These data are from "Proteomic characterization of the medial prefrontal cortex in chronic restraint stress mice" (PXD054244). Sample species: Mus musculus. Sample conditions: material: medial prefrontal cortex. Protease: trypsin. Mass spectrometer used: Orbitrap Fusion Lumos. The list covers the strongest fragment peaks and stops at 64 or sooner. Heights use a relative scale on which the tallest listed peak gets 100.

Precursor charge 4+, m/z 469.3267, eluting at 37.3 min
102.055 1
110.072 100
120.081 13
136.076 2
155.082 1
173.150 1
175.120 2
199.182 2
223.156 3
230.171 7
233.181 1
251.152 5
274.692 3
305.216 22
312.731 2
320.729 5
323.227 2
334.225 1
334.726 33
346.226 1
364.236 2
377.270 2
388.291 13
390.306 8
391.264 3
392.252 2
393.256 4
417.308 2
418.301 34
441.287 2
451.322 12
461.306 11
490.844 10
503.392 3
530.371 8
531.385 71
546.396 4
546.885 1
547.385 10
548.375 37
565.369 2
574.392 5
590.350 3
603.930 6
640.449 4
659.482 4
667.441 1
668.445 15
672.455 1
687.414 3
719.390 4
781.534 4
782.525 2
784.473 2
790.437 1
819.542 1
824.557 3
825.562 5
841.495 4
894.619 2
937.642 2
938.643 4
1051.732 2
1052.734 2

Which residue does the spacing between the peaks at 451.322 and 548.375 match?
That is a gap of 97.053, so it matches proline (P) (residue mass 97.053).

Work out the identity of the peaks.
y1+ +K[+304.2071] = 451.322; y2+ +P = 548.375; y2++ = 274.692; y3++ +K[+304.2071] = 490.844; y4++ +I = 547.385; y5++ +L = 603.930; y6++ +H = 672.455; b1+ +[+304.2071]-I = 418.301; b2+ +L = 531.385; b3+ +H = 668.445; b3++ = 334.726; b4+ +L = 781.534; b4++ = 391.264; b5+ +I = 894.619; a1+ = 390.306; a2+ = 503.392; a3+ = 640.449; precursor++ = 937.642; internal LH-CO = 223.156; internal LH = 251.152; internal LHL = 364.236; internal IK[+304.2071] = 546.396; internal LIK[+304.2071] = 659.482; imm. H = 110.072; tag ion = 305.216

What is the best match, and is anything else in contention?
[+304.2071]-ILHLIK[+304.2071]PK[+304.2071] 99%

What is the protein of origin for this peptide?
Junctional cadherin 5-associated protein (Jcad, Q5DTX6), residues 665 to 672.

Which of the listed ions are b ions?
b1, b2, b3, b4 and b5.